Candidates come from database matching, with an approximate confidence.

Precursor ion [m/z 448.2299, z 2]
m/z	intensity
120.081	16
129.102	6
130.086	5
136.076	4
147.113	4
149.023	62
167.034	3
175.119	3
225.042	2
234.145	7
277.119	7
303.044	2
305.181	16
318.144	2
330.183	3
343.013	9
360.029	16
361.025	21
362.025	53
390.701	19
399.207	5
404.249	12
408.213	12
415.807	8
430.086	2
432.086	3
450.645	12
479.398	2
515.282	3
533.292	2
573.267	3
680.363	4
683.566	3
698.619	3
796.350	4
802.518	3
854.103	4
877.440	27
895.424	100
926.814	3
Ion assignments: 147.113 (y1 +K) | 234.145 (y2 +S) | 305.181 (y3 +A) | 404.249 (y4 +V) | 533.292 (y5 +E) | 680.363 (y6 +F) | 129.102 (y1-H2O) | 130.086 (y1-NH3) | 515.282 (y5-H2O) | 573.267 (b5-H2O) | 120.081 (F immonium)
First choice: QSFEVASK, confident
Modified residues: none | Molecular formula: C39H62N10O14 | Monoisotopic mass: 894.4447 Da | Precursor error: +0.6 ppm | Cleavages seen: 6 of 7 | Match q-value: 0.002

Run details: Source species: Arabidopsis thaliana. Conditions of this sample: strain: Col-0; extract: anti-YFP co-immunoprecipitate. The digest was prepared with trypsin. Run on Q Exactive. Where isotope peaks gave a fragment's charge, it was converted to its singly charged m/z.